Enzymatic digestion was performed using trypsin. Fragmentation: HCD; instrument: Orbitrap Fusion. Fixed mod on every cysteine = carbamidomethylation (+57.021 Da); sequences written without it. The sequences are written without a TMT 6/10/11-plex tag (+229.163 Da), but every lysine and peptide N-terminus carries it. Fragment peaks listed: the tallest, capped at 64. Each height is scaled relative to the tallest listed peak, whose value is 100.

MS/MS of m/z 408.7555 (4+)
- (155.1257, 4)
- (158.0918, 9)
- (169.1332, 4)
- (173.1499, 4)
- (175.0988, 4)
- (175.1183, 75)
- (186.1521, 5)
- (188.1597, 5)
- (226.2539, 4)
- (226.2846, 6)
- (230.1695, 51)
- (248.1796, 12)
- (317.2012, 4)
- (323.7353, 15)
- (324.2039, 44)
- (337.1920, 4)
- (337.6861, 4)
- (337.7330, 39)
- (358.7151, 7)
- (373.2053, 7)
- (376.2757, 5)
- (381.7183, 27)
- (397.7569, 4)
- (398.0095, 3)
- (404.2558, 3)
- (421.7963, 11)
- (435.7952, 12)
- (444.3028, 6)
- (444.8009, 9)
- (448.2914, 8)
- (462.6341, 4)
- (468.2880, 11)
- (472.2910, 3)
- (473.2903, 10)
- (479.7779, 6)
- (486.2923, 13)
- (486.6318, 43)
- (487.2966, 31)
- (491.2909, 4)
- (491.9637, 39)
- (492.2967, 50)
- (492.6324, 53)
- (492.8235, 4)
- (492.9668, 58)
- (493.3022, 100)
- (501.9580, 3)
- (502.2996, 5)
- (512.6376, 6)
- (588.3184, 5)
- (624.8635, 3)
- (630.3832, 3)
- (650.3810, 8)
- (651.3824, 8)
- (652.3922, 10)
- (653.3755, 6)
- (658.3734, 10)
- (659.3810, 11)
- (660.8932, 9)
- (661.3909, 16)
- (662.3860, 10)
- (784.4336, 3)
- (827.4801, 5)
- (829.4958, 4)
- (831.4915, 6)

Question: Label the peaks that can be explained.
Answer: 175.1183 y1 | 324.2039 y3^2+ | 381.7183 y4^2+ | 479.7779 y6^2+ | 317.2012 b1 | 337.7330 b2^2+ | 435.7952 b4^2+ | 493.3022 b5^2+ | 448.2914 b6^3+ | 486.6318 b7^3+ | 158.0918 y1-NH3 | 373.2053 y4-NH3^2+ | 404.2558 precursor-H2O^4+ | 588.3184 internal N[+0.9840]KD | 784.4336 internal PVN[+0.9840]KD | 230.1695 cleaved tag

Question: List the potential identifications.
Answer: SKPVN[+0.9840]KDR
Estimated confidence: strong

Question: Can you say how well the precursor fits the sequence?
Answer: The error is -2.8 ppm, given a calculated m/z of 408.7566.

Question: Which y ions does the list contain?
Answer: y1, y3, y4 and y6.

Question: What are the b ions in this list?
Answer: b1, b2, b4, b5, b6 and b7.